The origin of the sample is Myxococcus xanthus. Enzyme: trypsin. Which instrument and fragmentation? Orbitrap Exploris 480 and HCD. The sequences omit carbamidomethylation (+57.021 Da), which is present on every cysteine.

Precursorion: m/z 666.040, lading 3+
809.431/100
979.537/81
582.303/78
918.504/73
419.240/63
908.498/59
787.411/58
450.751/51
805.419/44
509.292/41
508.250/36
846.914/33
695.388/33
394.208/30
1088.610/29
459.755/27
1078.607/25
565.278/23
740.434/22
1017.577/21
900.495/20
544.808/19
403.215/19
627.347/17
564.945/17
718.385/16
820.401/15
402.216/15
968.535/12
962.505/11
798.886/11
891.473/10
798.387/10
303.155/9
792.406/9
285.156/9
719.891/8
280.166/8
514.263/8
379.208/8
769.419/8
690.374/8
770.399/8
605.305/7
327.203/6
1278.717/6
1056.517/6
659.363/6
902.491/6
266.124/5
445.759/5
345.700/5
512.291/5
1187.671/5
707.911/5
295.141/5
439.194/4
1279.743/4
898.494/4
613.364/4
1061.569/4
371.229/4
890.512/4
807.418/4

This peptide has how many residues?
Peptide length = 18 residues.

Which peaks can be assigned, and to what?
419.240 y(3) +PFR, 582.303 y(4) +Y, 695.388 y(5) +L, 809.431 y(6) +N, 908.498 y(7) +V, 979.537 y(8) +A, 1078.607 y(9) +V, 1278.717 y(11) +SL, 266.124 b(3) +AHG, 379.208 b(4) +I, 508.250 b(5) +E, 605.305 b(6) +P, 303.155 b(6)^2, 718.385 b(7) +I, 805.419 b(8) +S, 403.215 b(8)^2, 918.504 b(9) +L, 459.755 b(9)^2, 1017.577 b(10) +V, 509.292 b(10)^2, 1088.610 b(11) +A, 544.808 b(11)^2, 1187.671 b(12) +V, 707.911 b(14)^2 +NL, 402.216 y(3)-17, 565.278 y(4)-17, 792.406 y(6)-17, 891.473 y(7)-17, 962.505 y(8)-17, 1061.569 y(9)-17, 787.411 b(8)-18, 394.208 b(8)-18^2, 900.495 b(9)-18, 450.751 b(9)-18^2, 902.491 b(17)-18^2, 890.512 a(9), 285.156 internal AVN, 327.203 internal VNL, 371.229 internal SLVA

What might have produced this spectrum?
AHGIEPISLVAVNLYPFR (confidence 0.99)

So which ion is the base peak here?
m/z 809.431: y(6), the last 6 residues (NLYPFR), charge 1+.

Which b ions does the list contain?
b3, b4, b5, b6, b7, b8, b9, b10, b11, b12 and b14.